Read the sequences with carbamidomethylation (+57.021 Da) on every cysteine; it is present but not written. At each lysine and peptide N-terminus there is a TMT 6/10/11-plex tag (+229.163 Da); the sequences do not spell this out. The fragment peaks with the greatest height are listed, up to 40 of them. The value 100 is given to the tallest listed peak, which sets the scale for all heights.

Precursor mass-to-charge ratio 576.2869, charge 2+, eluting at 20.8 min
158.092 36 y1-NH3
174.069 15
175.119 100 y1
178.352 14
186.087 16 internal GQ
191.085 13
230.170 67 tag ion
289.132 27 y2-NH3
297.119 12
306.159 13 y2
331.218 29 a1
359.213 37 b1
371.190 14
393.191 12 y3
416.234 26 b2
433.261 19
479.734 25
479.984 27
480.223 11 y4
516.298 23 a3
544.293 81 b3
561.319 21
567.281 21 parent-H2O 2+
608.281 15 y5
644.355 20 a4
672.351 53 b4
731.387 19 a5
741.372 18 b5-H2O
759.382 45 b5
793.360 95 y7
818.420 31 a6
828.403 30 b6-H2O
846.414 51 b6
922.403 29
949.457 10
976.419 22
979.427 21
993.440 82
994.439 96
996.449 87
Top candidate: EGQQSSMR (99%)
Chemical formula: C42[13C]4H79N14[15N]O17S
Theoretical neutral mass: 1150.5604 Da
Bonds covered: 7 of 7
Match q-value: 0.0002
Observed mass: 1150.559 Da

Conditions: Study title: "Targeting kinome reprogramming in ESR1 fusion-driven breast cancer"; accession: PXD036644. Species listed for the study: Homo sapiens and Mus musculus. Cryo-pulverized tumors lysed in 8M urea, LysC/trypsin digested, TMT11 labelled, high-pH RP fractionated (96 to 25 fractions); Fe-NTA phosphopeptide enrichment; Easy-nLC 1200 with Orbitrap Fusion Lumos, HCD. Conditions of this sample: material: patient-derived xenograft tumor; clinical group: ER-positive breast cancer; fraction: 05. Peptides were produced with trypsin as the protease. Tandem mass spectra were obtained by HCD.